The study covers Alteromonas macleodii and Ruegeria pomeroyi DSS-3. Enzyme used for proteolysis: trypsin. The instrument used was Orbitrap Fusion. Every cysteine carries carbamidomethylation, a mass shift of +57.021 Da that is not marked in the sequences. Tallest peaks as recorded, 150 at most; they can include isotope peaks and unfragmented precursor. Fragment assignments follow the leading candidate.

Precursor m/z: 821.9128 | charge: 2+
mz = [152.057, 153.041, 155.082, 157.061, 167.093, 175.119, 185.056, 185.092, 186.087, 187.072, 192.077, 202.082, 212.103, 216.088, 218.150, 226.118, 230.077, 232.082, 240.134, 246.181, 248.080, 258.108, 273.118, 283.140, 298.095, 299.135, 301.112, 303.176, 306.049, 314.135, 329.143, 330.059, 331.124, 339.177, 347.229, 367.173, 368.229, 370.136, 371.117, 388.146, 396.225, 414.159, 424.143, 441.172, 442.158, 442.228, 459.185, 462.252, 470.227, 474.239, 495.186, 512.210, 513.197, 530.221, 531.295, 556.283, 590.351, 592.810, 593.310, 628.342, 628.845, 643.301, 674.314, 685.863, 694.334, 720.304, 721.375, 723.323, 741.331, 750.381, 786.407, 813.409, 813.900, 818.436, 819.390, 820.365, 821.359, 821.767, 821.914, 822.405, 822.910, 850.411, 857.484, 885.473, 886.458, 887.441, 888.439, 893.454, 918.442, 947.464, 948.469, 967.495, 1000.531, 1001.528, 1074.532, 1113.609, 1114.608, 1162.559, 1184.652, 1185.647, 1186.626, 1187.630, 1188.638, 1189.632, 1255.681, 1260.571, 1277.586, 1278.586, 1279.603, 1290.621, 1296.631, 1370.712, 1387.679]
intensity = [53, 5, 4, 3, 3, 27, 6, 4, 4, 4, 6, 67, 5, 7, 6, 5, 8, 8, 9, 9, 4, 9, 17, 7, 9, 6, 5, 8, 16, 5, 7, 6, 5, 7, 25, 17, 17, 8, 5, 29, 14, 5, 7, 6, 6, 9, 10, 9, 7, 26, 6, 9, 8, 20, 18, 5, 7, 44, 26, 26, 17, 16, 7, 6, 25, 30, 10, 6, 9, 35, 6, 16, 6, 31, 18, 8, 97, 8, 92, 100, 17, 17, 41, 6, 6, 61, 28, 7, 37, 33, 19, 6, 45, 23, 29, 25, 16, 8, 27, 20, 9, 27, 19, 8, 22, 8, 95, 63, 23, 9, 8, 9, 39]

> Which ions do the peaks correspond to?
246.181: y2, 347.229: y3, 462.252: y4, 590.351: y5, 750.381: y6, 887.441: y7, 1000.531: y8, 1113.609: y9, 1184.652: y10, 1255.681: y11, 628.342: y11^2, 1370.712: y12, 685.863: y12^2, 721.375: y13^2, 202.082: b2, 273.118: b3, 388.146: b4, 459.185: b5, 530.221: b6, 643.301: b7, 893.454: b9, 185.056: b2-17, 370.136: b4-18, 371.117: b4-17, 441.172: b5-18, 442.158: b5-17, 512.210: b6-18, 513.197: b6-17, 813.409: precursor-17^2, 821.914: precursor^2, 258.108: int ADA, 301.112: int NAD, 329.143: int ADAA, 628.845: y11^2 M+1, 888.439: y7 M+1, 1001.528: y8 M+1, 1114.608: y9 M+1, 1185.647: y10 M+1

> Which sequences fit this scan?
SNADAALLHCKDTVK - confident
Probably co-isolated: EKPSEGVVVACGEGAR (2+), giving 175.119: y1, 303.176: y3, 442.228: b4, 918.442: y9, 1074.532: y11